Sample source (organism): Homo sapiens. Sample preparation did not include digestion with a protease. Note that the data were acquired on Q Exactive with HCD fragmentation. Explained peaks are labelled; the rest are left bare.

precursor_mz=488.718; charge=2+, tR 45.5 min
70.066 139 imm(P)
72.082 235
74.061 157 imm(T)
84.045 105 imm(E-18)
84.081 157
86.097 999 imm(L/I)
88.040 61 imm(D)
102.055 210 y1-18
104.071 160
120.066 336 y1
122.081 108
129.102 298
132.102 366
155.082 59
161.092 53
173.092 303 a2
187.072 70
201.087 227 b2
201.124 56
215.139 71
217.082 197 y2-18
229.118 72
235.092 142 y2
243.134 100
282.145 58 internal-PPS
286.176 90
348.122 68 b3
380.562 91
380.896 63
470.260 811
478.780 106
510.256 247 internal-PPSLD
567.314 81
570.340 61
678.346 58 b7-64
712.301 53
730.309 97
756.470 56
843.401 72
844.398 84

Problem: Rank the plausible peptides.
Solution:
1. AEM[Oxidation]PPSLDT, probability 98%

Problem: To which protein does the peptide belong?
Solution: Phosphoinositide 3-kinase regulatory subunit 6 (PIK3R6, Q5UE93), residues 503 to 511.

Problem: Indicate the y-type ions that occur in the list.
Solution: y1 and y2.

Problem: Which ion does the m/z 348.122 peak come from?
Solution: m/z 348.122 = b3; the first 3 residues (AEM), charge 1+.